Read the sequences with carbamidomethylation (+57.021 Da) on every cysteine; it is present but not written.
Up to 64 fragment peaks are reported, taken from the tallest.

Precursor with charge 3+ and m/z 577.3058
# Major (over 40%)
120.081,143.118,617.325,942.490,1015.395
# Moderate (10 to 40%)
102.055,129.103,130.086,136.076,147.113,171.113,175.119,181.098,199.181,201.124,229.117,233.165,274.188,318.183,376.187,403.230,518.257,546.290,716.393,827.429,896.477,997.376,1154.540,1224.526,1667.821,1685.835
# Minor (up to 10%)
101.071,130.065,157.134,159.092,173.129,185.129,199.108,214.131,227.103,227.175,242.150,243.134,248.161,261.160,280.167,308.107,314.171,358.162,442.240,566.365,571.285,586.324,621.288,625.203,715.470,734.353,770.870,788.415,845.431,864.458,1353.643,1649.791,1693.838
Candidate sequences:
1. AVFLDLEPT(fo)VVDEVR (probable, 90%)
Molecular formula: C78H124N18O26; Calculated mass: 1728.8934 Da; Bonds covered: 11 of 14; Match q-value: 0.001; From protein: Tubulin alpha chain (TB927.1.2340, Q4GYY5); Protein positions: 65-79; Protein's organism: Trypanosoma brucei; Observed mass: 1728.896 Da
Explained peaks: 175.119 y1; 274.188 y2; 403.230 y3; 518.257 y4; 617.325 y5; 716.393 y6; 845.431 y7; 942.490 y8; 171.113 b2; 318.183 b3; 546.290 b5; 788.415 b7; 827.429 y7-H2O; 143.118 a2; 199.108 internal EP-CO; 201.124 internal LD-CO; 227.103 internal EP; 229.117 internal LD; 233.165 internal FL-CO; 243.134 internal LE; 261.160 internal FL; 314.171 internal VVD; 358.162 internal DLE; 376.187 internal FLD; 102.055 imm. E; 120.081 imm. F

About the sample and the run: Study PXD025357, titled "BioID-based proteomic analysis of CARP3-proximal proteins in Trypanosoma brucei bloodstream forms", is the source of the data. Species of origin: Trypanosoma brucei. Recorded for this sample: material: cells; time: bloodstream form. Digestion enzyme: trypsin. Instrument: Q Exactive. Fragment peaks have been charge-reduced to 1+ wherever their charge could be determined.